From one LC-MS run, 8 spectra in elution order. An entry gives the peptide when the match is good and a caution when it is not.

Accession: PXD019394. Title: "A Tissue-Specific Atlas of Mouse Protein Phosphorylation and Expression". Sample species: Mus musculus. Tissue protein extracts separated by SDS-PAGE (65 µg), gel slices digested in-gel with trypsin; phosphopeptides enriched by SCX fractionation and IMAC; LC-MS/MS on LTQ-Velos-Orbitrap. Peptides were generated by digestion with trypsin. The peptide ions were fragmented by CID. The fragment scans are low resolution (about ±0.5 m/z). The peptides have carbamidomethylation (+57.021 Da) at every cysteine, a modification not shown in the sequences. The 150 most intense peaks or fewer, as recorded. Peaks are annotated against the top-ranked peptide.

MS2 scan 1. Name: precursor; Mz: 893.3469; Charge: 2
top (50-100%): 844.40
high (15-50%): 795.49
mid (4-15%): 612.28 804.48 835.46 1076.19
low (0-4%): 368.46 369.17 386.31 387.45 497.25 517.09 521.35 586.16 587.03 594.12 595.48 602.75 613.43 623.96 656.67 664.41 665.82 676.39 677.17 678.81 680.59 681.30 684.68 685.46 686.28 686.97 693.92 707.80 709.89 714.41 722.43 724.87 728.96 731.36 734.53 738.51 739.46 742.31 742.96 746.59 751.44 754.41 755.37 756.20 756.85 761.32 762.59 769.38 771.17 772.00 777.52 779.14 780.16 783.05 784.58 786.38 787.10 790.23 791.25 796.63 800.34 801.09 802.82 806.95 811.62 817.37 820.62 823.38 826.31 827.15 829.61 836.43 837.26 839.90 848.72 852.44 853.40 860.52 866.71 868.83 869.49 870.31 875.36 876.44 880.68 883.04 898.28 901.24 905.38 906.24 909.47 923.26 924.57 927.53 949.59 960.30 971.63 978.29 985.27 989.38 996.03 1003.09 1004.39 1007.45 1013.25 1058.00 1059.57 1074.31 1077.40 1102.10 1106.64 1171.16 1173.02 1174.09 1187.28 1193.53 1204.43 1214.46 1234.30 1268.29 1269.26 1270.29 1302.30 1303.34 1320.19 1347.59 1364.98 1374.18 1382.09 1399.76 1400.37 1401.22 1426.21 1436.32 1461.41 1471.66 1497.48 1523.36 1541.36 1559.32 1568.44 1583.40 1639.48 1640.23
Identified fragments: y4 at 386.31, y4 isotope at 387.45, y6 at 612.28, y6 isotope at 613.43, b7-H3PO4 at 685.46, b7-H3PO4 isotope at 686.28, y14-H3PO4^2+ at 751.44, b15-H3PO4^2+ at 771.17, p-H3PO4^2+ at 844.40, b10-H3PO4 at 1076.19, b12 at 1400.37, b12 isotope at 1401.22
Best candidate: VSSSRS[Phospho]VS[Phospho]GS[Phospho]PEPAAK [weak, 45%]; alternatively VSS[Phospho]SRSVS[Phospho]GS[Phospho]PEPAAK [very weak, 20%]; alternatively VSSS[Phospho]RSVS[Phospho]GS[Phospho]PEPAAK [very weak, 15%]; alternatively VS[Phospho]SSRSVS[Phospho]GS[Phospho]PEPAAK [very weak, 5%]; alternatively something unlisted [very weak, 15%]
Species: Mus musculus
Neutral mass: 1784.679 Da

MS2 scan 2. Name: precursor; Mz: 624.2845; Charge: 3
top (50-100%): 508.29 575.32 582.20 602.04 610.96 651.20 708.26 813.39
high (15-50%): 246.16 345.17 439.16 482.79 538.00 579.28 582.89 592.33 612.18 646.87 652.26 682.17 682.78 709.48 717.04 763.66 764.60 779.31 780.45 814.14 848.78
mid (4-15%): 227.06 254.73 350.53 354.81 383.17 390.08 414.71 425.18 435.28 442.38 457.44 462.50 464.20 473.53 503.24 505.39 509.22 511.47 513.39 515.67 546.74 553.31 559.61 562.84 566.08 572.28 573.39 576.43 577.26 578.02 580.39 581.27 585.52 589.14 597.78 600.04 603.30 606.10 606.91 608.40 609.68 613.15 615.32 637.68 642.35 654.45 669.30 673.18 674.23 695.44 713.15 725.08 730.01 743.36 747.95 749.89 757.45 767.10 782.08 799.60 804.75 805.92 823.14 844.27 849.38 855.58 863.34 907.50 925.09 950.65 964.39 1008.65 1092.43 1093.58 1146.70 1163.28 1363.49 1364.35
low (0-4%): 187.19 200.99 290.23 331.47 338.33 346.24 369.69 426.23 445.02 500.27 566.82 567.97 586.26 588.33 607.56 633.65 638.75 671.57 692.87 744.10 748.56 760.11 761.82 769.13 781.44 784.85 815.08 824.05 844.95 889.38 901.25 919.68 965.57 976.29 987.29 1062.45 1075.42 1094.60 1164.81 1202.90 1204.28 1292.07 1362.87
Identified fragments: b2 at 227.06, y2 at 246.16, y3 at 345.17, b4 at 439.16, b9^2+ at 482.79, y4 at 508.29, y4 isotope at 509.22, b10^2+ at 546.74, b11-H2O^2+ at 573.39, y5 at 579.28, y5 isotope at 580.39, b11^2+ at 582.20, y11^2+ at 610.96, b12^2+ at 646.87, b6 at 651.20, b6 isotope at 652.26, b13^2+ at 682.17, y6 at 708.26, y13^2+ at 717.04, b14^2+ at 763.66, y7 at 779.31, y7 isotope at 780.45, b15^2+ at 813.39, b16^2+ at 848.78, b8 at 863.34, y8 at 907.50, b9 at 964.39, b9 isotope at 965.57, b10 at 1092.43, b10 isotope at 1093.58, b13 at 1363.49
Best candidate: PEPDPDPDTQAEAYVAR [very strong, 99%]
Precursor mass error: -3.4 ppm
Bonds covered: 12 of 16
Species: Mus musculus
Neutral mass: 1869.832 Da
Residues the ladder does not order: P1-E2, P3-D4, P5-D6, P7-D8

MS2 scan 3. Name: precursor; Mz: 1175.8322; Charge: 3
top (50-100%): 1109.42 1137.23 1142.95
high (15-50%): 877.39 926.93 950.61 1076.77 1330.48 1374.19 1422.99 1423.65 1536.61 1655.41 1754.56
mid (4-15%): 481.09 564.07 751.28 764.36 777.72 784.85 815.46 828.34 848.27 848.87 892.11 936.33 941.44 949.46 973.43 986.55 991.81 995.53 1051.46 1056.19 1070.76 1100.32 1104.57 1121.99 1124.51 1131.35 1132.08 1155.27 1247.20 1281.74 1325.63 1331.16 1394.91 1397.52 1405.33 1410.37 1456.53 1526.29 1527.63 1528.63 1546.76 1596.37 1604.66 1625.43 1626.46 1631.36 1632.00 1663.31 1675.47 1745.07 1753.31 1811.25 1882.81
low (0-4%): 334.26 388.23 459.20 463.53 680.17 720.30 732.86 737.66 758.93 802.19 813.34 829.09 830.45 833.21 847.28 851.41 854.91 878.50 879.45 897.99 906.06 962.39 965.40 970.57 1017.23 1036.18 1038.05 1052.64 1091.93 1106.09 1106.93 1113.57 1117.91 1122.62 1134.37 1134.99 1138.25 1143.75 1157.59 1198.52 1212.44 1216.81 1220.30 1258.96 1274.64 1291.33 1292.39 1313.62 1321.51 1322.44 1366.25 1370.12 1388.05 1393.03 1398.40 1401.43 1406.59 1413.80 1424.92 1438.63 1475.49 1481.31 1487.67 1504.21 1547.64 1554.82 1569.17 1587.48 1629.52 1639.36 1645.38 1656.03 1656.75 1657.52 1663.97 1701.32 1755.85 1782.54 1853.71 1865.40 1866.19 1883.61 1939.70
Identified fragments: y4 at 388.23, b7-NH3 at 564.07, b8 at 680.17, y7 at 751.28, y14-H3PO4^2+ at 764.36, b11-NH3 at 848.27, y15^2+ at 848.87, y16^2+ or b18-H2O^2+ at 877.39, y17^2+ at 926.93, b20-H2O^2+ at 941.44, b20^2+ at 950.61, y19^2+ at 1056.19, y31^3+ at 1076.77, y32^3+ at 1109.42, y10 at 1124.51, p-H3PO4^3+ at 1142.95, y11 at 1291.33, y11 isotope at 1292.39, y23^2+ at 1330.48, y26-H3PO4^2+ at 1374.19, y25^2+ at 1394.91, b15-NH3 at 1397.52, b15-NH3 isotope at 1398.40, y12 at 1405.33, y26^2+ at 1422.99, y14-H3PO4 or y29-H2O^2+ at 1527.63, y29^2+ at 1536.61, b30^2+ at 1569.17, b31^2+ at 1604.66, y14 at 1625.43, y16-H3PO4 at 1655.41, y32^2+ at 1663.31, y16 at 1753.31
Best candidate: QAPGVGAVGGAS[Phospho]PEREEVGAGYNS[Phospho]EDEYEAAAAR as its M+1 isotope [moderate, 80%]; alternatively QAPGVGAVGGAS[Phospho]PEREEVGAGY[Phospho]NSEDEYEAAAAR as its M+1 isotope [very weak, 15%]
Species: Mus musculus
Neutral mass: 3524.475 Da (M+1 peak)

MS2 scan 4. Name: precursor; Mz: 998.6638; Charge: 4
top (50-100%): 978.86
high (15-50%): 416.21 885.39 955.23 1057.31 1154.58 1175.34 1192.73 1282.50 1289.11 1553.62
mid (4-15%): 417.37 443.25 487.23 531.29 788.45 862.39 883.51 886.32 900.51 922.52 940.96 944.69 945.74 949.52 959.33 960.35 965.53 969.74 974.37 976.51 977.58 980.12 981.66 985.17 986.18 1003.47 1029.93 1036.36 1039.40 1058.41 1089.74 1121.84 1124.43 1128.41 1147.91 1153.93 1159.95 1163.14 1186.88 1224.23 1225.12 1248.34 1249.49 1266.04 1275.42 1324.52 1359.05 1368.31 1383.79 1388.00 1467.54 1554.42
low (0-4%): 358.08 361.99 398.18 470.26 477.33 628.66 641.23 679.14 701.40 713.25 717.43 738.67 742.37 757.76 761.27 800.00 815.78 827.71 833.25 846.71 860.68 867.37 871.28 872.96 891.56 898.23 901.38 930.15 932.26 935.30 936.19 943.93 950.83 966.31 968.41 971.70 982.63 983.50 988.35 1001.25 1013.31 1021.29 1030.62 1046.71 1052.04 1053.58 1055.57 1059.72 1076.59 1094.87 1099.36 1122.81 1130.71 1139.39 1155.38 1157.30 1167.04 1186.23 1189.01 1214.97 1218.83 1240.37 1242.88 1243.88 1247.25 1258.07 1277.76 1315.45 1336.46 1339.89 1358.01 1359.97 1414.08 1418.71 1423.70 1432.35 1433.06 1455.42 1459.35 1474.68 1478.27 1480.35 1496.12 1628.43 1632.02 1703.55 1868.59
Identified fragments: y4-H2O at 398.18, y4 at 416.21, y4 isotope at 417.37, y5 at 531.29, y9-H2O at 867.37, y9 at 885.39, y9 isotope at 886.32, y22-H2O^2+ at 980.12, b9 at 1021.29, y11-H2O at 1039.40, y11 at 1057.31, y11 isotope at 1058.41, y12 at 1128.41, b21^2+ at 1153.93, b23-H3PO4^2+ at 1175.34, b11-NH3 at 1282.50, b24^2+ at 1289.11, b25^2+ at 1324.52, b29-H3PO4^2+ at 1418.71, b30^2+ at 1496.12, b31^2+ or b32-H3PO4^2+ at 1553.62
Best candidate: S[Phospho]PEQPAESDT[Phospho]PSELELSGHGPAAEASGAAGDPADADPATK as its M+1 isotope [very weak, 15%]; alternatively S[Phospho]PEQPAESDTPSELELS[Phospho]GHGPAAEASGAAGDPADADPATK as its M+1 isotope [very weak, 15%]; alternatively S[Phospho]PEQPAESDTPSELELSGHGPAAEAS[Phospho]GAAGDPADADPATK as its M+1 isotope [very weak, 15%]; alternatively S[Phospho]PEQPAESDTPS[Phospho]ELELSGHGPAAEASGAAGDPADADPATK as its M+1 isotope [very weak, 10%]; alternatively something unlisted [weak, 45%]
Neutral mass: 3990.626 Da (M+1 peak)

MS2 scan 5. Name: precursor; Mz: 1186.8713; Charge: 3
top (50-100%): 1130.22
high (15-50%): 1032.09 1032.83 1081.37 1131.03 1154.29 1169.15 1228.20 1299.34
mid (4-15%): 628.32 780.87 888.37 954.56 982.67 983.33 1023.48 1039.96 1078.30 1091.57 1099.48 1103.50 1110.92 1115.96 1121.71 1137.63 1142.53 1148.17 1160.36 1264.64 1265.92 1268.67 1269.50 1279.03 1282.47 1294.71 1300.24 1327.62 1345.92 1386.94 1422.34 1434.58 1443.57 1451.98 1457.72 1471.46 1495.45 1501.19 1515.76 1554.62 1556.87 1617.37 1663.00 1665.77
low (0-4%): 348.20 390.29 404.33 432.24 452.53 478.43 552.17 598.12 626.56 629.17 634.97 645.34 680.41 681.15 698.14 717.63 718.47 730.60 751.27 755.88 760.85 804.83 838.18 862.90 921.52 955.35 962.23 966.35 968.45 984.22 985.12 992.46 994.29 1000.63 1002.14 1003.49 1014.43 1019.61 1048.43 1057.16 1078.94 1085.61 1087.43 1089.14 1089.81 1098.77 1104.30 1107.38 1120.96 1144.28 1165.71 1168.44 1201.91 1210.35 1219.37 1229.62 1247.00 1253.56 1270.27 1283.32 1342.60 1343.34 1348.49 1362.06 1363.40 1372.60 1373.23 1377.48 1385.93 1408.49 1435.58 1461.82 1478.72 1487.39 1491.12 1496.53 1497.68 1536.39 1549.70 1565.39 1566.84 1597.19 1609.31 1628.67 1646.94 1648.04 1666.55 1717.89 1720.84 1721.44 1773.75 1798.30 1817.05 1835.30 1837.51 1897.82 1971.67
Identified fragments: b7-NH3 at 628.32, b7 at 645.34, y18-H3PO4^2+ at 954.56, y8-NH3 or y19-H3PO4^2+ at 983.33, y18^2+ at 1003.49, y19^2+ at 1032.09, y20-H3PO4^2+ at 1032.83, y33-H3PO4^3+ at 1078.30, y20^2+ or y21-H3PO4^2+ at 1081.37, b12-H2O at 1085.61, b12 at 1103.50, b12 isotope at 1104.30, y21^2+ at 1130.22, p-H3PO4^3+ at 1154.29, y23^2+ at 1228.20, y24-H3PO4^2+ at 1229.62, y24^2+ at 1279.03, y12 at 1434.58, y12 isotope at 1435.58, b16-NH3 at 1478.72, y30-H3PO4^2+ at 1487.39, y31-H3PO4^2+ at 1515.76, y30^2+ at 1536.39, b32-H3PO4^2+ at 1556.87, b33^2+ at 1663.00, y33^2+ at 1665.77
Best candidate: NITTGASAASQTPVPVGPAGGCES[Phospho]PLGS[Phospho]KEDLNSK as its M+1 isotope [weak, 50%]; alternatively NITTGASAASQTPVPVGPAGGCES[Phospho]PLGSKEDLNS[Phospho]K as its M+1 isotope [very weak, 25%]; alternatively NITTGASAASQTPVPVGPAGGCESPLGS[Phospho]KEDLN[Deamidated]S[Phospho]K [very weak, 20%]
Species: Mus musculus
Neutral mass: 3557.592 Da (M+1 peak)

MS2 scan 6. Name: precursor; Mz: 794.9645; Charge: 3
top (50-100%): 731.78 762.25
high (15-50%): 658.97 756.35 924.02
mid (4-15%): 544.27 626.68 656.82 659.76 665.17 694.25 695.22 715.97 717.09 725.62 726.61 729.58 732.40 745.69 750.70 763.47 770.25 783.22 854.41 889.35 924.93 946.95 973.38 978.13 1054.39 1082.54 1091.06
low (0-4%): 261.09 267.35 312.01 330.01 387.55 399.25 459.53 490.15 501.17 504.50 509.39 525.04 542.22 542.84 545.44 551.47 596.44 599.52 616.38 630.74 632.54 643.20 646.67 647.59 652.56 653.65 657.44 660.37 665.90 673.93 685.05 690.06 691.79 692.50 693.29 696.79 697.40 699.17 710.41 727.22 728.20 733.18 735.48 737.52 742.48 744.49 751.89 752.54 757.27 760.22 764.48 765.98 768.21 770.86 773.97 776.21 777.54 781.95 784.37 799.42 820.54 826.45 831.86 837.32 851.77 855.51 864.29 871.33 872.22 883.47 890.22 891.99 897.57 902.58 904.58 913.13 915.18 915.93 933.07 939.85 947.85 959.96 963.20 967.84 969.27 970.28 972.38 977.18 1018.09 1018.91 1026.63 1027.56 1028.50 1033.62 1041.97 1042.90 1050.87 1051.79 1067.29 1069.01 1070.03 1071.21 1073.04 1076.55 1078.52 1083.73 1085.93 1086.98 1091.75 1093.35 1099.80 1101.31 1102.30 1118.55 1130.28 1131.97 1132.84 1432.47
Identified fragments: b4 at 490.15, y4 at 544.27, y9^2+ at 551.47, b11-H3PO4^2+ at 656.82, y12^2+ at 715.97, b12-H2O^2+ at 732.40, p-H3PO4^3+ at 762.25, b6-NH3 at 768.21, y15^2+ at 946.95, y8 at 972.38
Best candidate: LSECS[Phospho]QS[Phospho]PTMEAIEDMHEK as its M+1 isotope [moderate, 80%]; alternatively LSECS[Phospho]QSPT[Phospho]MEAIEDMHEK as its M+1 isotope [very weak, 10%]
Neutral mass: 2381.872 Da (M+1 peak)

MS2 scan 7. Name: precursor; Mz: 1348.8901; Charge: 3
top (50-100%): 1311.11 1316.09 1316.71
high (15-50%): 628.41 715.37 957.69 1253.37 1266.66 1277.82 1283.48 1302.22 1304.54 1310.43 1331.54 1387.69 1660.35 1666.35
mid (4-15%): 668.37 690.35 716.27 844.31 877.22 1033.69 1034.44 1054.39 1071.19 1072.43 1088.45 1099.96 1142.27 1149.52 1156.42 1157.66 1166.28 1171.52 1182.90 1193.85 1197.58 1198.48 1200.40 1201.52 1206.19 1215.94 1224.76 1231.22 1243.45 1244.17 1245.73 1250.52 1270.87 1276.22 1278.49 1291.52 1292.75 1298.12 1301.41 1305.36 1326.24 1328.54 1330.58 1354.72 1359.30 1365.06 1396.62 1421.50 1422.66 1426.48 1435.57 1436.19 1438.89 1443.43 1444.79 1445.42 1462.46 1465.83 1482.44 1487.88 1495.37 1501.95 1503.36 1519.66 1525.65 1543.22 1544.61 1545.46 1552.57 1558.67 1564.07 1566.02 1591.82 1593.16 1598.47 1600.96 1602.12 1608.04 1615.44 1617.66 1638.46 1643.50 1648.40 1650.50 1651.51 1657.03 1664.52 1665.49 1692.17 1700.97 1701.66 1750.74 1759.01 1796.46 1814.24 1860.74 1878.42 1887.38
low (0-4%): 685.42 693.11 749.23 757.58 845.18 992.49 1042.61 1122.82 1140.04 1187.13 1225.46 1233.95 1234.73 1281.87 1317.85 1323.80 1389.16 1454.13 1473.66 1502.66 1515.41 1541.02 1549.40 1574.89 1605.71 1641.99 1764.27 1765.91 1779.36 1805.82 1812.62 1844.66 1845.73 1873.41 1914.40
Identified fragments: y5 at 628.41, y6 at 715.37, y6 isotope at 716.27, y7 at 844.31, y7 isotope at 845.18, y8 at 957.69, y18^2+ at 1088.45, b10 at 1156.42, y10 at 1200.40, y10 isotope at 1201.52, y20^2+ or y31^3+ at 1215.94, y32^3+ at 1253.37, y22^2+ at 1301.41, y23-H3PO4^2+ or b12-H2O at 1310.43, p-H3PO4^3+ at 1316.71, b12 at 1328.54, y23^2+ at 1359.30, y25-H2O^2+ at 1436.19, b26-H3PO4^2+ at 1438.89, y25^2+ at 1445.42, y12 at 1462.46, b26^2+ at 1487.88, b27^2+ at 1544.61, b30-H3PO4^2+ at 1660.35
Best candidate: SLSLQQQQQDGDN[Deamidated]GDSS[Phospho]KS[Phospho]TETSDFENIESPLNER [weak, 55%]; alternatively SLSLQQQQQDGDNGDSS[Phospho]KS[Phospho]TETSDFEN[Deamidated]IESPLNER [very weak, 20%]; alternatively something unlisted [very weak, 25%]
Neutral mass: 4043.648 Da

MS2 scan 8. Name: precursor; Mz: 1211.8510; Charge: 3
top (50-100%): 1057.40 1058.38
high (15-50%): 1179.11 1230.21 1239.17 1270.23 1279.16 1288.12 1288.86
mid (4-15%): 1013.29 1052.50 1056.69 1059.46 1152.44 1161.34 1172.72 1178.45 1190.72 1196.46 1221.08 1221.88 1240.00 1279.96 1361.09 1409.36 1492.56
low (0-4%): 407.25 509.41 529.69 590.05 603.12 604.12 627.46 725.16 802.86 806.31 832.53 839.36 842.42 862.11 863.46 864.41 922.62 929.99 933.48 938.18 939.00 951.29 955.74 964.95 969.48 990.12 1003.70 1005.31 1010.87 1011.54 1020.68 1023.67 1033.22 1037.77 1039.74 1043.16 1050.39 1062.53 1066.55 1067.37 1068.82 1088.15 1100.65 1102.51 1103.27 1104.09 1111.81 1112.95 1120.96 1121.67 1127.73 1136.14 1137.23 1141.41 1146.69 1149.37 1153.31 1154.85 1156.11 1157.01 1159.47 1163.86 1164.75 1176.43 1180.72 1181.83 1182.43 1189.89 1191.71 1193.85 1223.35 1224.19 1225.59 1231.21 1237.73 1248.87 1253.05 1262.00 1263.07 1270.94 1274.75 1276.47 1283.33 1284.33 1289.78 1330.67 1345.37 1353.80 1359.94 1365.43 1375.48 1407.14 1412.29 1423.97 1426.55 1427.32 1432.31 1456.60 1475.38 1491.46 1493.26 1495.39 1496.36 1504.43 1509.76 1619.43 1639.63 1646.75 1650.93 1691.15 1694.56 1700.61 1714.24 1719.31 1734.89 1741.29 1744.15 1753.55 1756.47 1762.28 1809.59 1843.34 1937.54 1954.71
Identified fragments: y16^2+ at 839.36, y10 at 1057.40, y10 isotope at 1058.38, b10 at 1066.55, b21-H3PO4^2+ at 1161.34, p-H3PO4^3+ at 1178.45, b22-H3PO4^2+ at 1189.89, b23-H2O^2+ at 1279.16, b23^2+ at 1288.12, b13 at 1426.55, b31-H3PO4^2+ at 1650.93
Best candidate: KVS[Phospho]GPDSSLDSSWS[Phospho]PTYSVMFGVPPGPTNEMSK as its M+2 isotope [very weak, 25%]; alternatively KVSGPDS[Phospho]SLDSSWS[Phospho]PTYSVMFGVPPGPTNEMSK as its M+2 isotope [very weak, 25%]; alternatively KVSGPDSS[Phospho]LDSSWS[Phospho]PTYSVMFGVPPGPTNEMSK as its M+2 isotope [very weak, 15%]; alternatively something unlisted [very weak, 35%]
Neutral mass: 3632.531 Da (M+2 peak)